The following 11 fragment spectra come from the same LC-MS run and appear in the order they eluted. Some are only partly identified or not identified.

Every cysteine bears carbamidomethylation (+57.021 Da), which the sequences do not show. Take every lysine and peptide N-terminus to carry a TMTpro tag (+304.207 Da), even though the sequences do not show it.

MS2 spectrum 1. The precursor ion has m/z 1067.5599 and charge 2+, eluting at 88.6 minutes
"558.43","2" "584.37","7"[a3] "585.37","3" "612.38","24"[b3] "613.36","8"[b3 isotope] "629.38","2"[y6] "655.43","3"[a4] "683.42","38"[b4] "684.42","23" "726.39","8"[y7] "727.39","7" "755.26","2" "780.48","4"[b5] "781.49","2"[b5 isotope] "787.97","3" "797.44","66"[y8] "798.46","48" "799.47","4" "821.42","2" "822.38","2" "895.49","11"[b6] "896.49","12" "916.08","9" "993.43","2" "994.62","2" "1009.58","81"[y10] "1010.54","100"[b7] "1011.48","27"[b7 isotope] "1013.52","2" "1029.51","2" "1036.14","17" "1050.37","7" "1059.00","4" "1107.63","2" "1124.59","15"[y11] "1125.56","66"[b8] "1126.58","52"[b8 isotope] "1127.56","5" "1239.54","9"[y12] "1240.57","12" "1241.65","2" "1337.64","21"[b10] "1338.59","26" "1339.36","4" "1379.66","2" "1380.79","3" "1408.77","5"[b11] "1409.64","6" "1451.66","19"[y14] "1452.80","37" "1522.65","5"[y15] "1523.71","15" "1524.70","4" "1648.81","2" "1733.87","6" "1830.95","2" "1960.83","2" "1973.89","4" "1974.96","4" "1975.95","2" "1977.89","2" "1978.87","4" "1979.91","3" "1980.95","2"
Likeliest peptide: PPLAPDDDPDAPAAQLAR
P(correct): 99%
Modified residues: only the fixed ones; Calculated monoisotopic mass: 2133.1027 Da; Precursor mass error: +1.2 ppm; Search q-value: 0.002; Source protein: ProSAAS (Pcsk1n, Q9QXU9); Location: 121-138; Protein's organism: Rattus norvegicus; Observed mass: 2133.105 Da

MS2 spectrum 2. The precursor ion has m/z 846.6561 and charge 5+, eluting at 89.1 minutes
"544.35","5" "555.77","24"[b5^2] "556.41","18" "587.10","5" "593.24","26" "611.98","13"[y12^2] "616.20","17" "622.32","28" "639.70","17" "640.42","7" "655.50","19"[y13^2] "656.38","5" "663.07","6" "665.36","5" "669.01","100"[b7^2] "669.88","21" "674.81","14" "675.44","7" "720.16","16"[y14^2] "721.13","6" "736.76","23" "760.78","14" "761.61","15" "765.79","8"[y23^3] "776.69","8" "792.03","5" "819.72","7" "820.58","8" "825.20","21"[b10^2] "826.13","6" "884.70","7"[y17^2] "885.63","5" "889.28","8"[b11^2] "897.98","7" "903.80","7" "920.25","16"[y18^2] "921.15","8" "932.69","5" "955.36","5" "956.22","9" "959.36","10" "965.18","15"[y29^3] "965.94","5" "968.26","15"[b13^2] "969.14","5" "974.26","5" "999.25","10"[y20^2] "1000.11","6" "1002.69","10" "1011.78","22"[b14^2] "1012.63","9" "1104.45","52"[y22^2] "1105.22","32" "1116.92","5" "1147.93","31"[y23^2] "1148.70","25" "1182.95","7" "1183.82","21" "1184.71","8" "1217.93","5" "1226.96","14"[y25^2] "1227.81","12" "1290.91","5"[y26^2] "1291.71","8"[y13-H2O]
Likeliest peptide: KANSTPEPSQQSASPLSAAESLESPGSNRPVVAGLR as its M+1 isotope
P(correct): 85%
Could also be: other, probability 15%
Modified residues: only the fixed ones; Calculated monoisotopic mass: 4227.2381 Da; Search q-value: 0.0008; Source protein: PDZ and LIM domain protein 5 (Pdlim5, Q62920); Location: 305-340; Protein's organism: Rattus norvegicus; Observed mass: 4228.244 Da (M+1 peak)

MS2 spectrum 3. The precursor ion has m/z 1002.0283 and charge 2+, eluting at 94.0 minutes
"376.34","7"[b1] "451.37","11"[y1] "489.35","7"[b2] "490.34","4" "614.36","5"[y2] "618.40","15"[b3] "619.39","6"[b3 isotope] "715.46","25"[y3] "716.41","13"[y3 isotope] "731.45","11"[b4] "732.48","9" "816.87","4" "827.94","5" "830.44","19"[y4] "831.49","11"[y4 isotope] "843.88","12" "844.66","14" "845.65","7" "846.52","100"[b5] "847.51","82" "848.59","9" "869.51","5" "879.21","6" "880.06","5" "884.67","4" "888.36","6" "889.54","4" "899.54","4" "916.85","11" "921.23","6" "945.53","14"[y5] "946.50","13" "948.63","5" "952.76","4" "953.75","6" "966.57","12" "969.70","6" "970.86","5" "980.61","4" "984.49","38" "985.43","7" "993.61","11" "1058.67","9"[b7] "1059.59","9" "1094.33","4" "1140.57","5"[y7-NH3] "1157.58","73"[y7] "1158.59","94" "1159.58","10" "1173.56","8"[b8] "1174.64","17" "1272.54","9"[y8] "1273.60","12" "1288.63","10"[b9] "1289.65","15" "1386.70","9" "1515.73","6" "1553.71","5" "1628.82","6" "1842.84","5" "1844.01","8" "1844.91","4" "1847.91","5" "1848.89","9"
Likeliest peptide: ALELDPDN[+0.9840]DTYK
P(correct): 99%
Modified residues: deamidation on N8; Calculated monoisotopic mass: 2002.0392 Da; Precursor mass error: +1.4 ppm; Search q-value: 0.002; Source protein: Small glutamine-rich tetratricopeptide repeat-containing protein alpha (Sgta, O70593); Location: 185-196; Protein's organism: Rattus norvegicus; Observed mass: 2002.042 Da

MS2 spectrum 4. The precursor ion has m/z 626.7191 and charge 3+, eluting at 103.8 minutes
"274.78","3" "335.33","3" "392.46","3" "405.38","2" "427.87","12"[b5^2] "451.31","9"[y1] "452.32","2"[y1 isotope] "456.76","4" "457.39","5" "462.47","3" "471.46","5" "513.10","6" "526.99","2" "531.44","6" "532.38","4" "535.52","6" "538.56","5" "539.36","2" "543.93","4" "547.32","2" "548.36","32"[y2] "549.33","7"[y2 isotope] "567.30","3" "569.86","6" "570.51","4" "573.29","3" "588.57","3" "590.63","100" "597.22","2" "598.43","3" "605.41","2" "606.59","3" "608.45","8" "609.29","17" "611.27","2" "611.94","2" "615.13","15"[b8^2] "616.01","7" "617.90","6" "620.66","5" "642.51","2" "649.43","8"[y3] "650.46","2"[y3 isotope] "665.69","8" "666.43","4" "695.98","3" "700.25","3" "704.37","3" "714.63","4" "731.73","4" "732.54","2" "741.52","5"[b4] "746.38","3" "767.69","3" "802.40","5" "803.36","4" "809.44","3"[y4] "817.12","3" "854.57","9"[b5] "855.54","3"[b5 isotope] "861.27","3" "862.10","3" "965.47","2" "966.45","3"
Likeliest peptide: IIPLISQCTPK
P(correct): 99%
Modified residues: only the fixed ones; Calculated monoisotopic mass: 1877.1305 Da; Precursor mass error: +2.6 ppm; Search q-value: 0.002; Observed mass: 1877.135 Da

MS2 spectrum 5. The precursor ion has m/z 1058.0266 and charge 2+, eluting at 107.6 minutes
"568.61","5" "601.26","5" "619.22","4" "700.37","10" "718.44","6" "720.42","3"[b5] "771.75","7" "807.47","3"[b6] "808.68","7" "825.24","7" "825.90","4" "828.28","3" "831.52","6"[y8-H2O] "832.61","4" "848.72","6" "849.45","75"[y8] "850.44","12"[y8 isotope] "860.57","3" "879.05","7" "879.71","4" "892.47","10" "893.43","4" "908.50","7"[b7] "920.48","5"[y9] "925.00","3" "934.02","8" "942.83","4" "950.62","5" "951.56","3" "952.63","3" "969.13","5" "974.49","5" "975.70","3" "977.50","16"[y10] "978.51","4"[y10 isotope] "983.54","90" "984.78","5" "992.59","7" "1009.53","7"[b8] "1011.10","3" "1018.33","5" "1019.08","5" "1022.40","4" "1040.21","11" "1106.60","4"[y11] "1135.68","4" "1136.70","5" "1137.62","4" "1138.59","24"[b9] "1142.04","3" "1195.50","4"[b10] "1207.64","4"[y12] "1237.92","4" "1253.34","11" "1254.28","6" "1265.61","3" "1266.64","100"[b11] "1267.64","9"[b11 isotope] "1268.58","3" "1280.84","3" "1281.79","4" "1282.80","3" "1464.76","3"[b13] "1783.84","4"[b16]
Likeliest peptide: AASADSTTEGAPTDGFTVL
P(correct): 99%
Modified residues: only the fixed ones; Calculated monoisotopic mass: 2114.0340 Da; Precursor mass error: +2.2 ppm; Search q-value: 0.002; Source protein: Core histone macro-H2A.1 (Macroh2a1, Q02874); Location: 167-185; Protein's organism: Rattus norvegicus; Observed mass: 2114.039 Da

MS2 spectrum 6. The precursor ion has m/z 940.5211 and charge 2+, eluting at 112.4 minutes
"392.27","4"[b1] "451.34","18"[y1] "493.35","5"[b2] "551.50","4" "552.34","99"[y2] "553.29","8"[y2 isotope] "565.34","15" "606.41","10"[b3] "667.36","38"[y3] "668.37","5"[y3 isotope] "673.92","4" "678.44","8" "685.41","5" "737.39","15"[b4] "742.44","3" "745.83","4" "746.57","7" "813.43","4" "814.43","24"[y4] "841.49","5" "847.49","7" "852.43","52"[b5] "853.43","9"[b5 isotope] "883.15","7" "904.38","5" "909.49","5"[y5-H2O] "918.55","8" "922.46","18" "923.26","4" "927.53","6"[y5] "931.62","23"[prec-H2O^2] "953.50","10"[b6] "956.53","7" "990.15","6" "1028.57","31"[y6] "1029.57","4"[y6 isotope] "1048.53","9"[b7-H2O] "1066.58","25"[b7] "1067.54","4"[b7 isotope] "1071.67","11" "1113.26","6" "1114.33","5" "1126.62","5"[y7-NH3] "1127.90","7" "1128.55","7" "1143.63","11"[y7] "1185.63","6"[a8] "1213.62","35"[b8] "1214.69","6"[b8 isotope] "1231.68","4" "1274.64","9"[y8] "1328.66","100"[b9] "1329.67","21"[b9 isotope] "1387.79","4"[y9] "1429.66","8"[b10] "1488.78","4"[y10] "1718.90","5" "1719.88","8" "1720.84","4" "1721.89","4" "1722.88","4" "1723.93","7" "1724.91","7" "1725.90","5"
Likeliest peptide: STLMDTLFN[+0.9840]TK
P(correct): 99%
Modified residues: deamidation on N9; Calculated monoisotopic mass: 1879.0258 Da; Precursor mass error: +1.0 ppm; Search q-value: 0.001; Observed mass: 1879.028 Da

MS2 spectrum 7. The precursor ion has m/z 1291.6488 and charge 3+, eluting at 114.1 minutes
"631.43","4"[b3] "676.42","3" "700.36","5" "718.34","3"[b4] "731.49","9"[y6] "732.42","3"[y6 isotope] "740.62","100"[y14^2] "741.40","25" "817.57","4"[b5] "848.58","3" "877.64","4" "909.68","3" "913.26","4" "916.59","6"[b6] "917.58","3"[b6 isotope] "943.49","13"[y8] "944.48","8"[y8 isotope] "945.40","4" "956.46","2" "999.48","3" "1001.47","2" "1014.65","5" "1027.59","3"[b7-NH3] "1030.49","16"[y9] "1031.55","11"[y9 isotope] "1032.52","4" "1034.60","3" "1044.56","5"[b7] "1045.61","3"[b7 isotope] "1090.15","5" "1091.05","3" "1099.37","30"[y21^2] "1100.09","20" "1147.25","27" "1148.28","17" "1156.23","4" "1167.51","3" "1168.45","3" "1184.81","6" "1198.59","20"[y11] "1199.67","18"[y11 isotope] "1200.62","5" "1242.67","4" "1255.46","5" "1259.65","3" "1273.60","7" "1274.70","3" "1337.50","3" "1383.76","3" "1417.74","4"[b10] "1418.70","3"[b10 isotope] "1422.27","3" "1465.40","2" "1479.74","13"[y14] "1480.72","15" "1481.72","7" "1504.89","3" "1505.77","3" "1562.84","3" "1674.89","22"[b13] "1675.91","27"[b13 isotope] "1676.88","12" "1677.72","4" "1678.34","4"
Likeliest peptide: QVVSVVQDEESGLPFEAGSEPPSPASPDNVTELR as its M+2 isotope
P(correct): 70%
Could also be: QVVSVVQDEESGLPFEAGSEPPSPASPDN[+0.9840]VTELR as its M+1 isotope, probability 15%
Observed mass: 3871.925 Da (M+2 peak)

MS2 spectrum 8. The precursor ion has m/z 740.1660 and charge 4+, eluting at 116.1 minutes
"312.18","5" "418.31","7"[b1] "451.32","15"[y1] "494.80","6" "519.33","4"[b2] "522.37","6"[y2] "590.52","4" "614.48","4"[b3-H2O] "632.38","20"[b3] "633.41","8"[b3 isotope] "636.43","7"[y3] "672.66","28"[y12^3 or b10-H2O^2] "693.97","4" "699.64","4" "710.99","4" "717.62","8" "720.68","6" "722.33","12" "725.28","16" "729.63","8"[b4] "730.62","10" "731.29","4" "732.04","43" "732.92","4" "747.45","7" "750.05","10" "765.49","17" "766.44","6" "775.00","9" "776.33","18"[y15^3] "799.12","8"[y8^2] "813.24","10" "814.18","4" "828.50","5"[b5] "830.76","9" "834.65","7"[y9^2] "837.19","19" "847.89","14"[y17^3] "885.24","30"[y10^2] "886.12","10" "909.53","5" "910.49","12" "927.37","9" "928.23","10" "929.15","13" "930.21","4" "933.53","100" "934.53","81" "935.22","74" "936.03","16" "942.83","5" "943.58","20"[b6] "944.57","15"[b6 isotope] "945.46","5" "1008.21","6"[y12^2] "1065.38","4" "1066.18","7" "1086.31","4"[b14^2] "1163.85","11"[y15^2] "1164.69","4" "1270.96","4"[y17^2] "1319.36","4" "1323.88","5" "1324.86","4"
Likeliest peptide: ITLPVDFVTADKFDENAK with a sodium ion in place of a proton (+21.982 Da); the site is not settled
P(correct): 90%
Source protein: Phosphoglycerate kinase 1 (Pgk1, P16617); Location: 280-297; Protein's organism: Rattus norvegicus; Observed mass: 2956.635 Da

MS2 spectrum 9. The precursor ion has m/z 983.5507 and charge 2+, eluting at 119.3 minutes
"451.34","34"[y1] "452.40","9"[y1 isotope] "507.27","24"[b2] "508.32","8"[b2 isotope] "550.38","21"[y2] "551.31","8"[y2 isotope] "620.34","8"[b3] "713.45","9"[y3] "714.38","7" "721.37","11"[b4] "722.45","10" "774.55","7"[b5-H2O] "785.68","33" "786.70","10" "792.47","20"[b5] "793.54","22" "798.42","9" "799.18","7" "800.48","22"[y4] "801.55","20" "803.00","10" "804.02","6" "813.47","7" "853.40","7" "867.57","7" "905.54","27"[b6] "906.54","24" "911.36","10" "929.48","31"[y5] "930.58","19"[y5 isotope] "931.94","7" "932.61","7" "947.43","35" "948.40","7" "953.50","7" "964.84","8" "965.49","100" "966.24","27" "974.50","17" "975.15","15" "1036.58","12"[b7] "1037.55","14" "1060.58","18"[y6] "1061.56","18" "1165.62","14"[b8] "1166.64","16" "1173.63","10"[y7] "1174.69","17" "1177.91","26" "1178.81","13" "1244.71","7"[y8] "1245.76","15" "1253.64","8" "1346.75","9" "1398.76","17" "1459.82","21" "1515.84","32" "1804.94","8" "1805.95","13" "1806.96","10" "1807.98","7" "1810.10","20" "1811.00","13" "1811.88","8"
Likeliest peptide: SDLTALMESYVK as its M+1 isotope
P(correct): 99%
Modified residues: only the fixed ones; Calculated monoisotopic mass: 1964.0786 Da; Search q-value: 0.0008; Source protein: Ciliary neurotrophic factor (Cntf, P20294); Location: 29-40; Protein's organism: Rattus norvegicus; Observed mass: 1965.087 Da (M+1 peak)

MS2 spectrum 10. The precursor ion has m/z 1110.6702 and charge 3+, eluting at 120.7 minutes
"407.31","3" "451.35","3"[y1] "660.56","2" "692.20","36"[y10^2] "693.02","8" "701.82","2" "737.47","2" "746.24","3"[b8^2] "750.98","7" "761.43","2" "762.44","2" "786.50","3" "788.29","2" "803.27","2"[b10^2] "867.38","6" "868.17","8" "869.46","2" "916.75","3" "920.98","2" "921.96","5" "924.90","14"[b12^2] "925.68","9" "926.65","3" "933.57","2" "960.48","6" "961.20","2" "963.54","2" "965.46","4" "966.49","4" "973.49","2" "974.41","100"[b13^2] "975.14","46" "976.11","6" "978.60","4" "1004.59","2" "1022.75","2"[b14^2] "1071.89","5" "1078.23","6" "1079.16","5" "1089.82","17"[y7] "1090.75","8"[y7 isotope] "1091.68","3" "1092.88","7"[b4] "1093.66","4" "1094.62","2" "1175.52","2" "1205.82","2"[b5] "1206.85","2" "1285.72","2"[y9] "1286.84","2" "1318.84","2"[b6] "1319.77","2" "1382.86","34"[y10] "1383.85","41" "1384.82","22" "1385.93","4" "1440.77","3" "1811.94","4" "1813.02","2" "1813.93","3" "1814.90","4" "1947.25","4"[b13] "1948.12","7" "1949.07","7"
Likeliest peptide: LKELIITAGGENVPPVPIEEAVK as its M+1 isotope
P(correct): 95%
Modified residues: only the fixed ones; Calculated monoisotopic mass: 3327.9839 Da; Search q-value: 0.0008; Source protein: Long-chain-fatty-acid--CoA ligase ACSBG1 (Acsbg1, Q924N5); Location: 563-585; Protein's organism: Rattus norvegicus; Observed mass: 3328.989 Da (M+1 peak)

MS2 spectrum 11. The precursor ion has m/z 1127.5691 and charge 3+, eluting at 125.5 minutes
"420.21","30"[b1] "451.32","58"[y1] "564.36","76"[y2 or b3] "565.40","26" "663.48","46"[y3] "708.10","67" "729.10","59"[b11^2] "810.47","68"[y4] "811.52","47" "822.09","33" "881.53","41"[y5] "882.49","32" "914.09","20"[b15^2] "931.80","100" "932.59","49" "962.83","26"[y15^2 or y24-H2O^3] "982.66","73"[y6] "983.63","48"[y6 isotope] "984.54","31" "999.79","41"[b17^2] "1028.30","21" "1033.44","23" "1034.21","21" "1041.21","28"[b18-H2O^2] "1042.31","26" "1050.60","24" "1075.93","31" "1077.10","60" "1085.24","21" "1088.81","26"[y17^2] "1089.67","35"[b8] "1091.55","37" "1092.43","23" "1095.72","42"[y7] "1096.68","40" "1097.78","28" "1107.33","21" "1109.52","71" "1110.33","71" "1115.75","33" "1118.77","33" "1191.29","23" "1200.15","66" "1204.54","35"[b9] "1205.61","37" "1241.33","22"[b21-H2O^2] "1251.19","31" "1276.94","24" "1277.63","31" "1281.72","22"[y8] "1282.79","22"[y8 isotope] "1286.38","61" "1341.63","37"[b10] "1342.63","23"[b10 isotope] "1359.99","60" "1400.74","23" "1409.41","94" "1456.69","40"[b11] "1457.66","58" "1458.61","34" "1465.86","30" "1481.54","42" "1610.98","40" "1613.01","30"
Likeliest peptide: DGSYSAFGDHN[+0.9840]GQGQGNTWLTAFVLK as its M+1 isotope
P(correct): 80%
Could also be: other, probability 20%
Observed mass: 3379.685 Da (M+1 peak)

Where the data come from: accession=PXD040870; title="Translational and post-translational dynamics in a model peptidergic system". Organism of origin: Rattus norvegicus. Sample details: strain: Sprague Dawley; material: supraoptic nucleus (neuronal cell bodies); group: treatments mixed within TMT plex: control and 48 h water deprivation; fraction: 13. Proteins were cut into peptides with trypsin. Note that the data were acquired on Orbitrap Fusion Lumos with CID fragmentation. Fragments were measured at unit resolution, so match them within 0.5 m/z.